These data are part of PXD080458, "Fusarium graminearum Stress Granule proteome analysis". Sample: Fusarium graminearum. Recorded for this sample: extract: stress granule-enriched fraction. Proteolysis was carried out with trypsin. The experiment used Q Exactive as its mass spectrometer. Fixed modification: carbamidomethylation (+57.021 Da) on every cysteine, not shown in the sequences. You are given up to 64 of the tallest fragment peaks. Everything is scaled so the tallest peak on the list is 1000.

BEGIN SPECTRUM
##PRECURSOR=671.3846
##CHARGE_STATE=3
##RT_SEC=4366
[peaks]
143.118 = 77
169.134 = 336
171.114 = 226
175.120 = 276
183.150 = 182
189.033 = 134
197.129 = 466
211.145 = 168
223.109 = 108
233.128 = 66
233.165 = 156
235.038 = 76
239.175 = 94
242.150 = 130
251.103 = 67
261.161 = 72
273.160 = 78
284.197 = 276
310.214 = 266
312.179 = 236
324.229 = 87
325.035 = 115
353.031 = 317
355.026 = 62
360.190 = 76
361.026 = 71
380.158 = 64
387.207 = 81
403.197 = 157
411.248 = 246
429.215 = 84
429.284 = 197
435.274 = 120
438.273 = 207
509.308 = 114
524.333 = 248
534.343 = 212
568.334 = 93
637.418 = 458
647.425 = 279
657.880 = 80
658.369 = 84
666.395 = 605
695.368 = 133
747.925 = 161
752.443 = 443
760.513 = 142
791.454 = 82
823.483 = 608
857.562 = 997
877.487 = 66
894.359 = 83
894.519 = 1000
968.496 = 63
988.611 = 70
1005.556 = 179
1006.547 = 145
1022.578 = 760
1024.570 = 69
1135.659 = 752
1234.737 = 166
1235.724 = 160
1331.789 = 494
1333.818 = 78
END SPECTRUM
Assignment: LGLFSYPVLQAADILVHR (99%)
Modifications: none; Elemental formula: C95H150N24O24; Explained intensity: 67%; Bond coverage: 15 of 17; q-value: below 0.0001; Species: Gibberella zeae; Observed mass: 2011.132 Da; Residues the ladder does not order: L1-G2, F4-S5
Annotation: 175.120 -> y1, 312.179 -> y2, 411.248 -> y3, 524.333 -> y4, 637.418 -> y5, 752.443 -> y6, 823.483 -> y7, 894.519 -> y8, 1022.578 -> y9, 1135.659 -> y10, 568.334 -> y10++, 1234.737 -> y11, 1331.789 -> y12, 666.395 -> y12++, 747.925 -> y13++, 171.114 -> b2, 284.197 -> b3, 877.487 -> b8, 1005.556 -> y9-NH3, 657.880 -> y12-NH3++, 143.118 -> a2, 169.134 -> int. PV-CO, 197.129 -> int. PV, 223.109 -> int. SY-CO, 233.165 -> int. LF-CO, 242.150 -> int. LQ, 251.103 -> int. SY, 261.161 -> int. LF, 310.214 -> int. PVL, 360.190 -> int. YPV, 438.273 -> int. PVLQ, 509.308 -> int. PVLQA